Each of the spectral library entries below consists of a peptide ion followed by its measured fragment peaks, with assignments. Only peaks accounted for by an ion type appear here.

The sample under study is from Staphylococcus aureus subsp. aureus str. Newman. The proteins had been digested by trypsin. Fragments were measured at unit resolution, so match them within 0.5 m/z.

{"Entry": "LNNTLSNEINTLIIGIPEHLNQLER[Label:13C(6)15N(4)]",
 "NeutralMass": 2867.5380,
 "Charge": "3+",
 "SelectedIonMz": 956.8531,
 "peak_list": [[1157.5, 999, "y(20)++"], [1214.0, 345, "y(21)++"], [1113.9, 267, "y(19)++ or b(10)"], [992.4, 224, "y(17)++"], [1145.8, 210, "y(9)"], [935.8, 133, "y(16)++"], [1264.5, 129, "y(22)++"], [1146.7, 102, "y(9) M+1"], [1057.1, 95, "y(18)++"], [875.5, 81, "y(23)-H2O+++"], [1321.2, 80, "y(23)++"], [573.7, 67, "y(9)++"], [715.3, 51, "y(12)++"], [1316.0, 48, "y(11)"], [1204.9, 43, "y(21)-H2O++"], [771.7, 41, "y(13)++"], [1429.0, 34, "y(12)"], [556.5, 31, "b(5)"], [1317.0, 28, "y(11) M+1"], [655.6, 28, "b(12)-H2O++"]]}
Confidence in the match: 0.99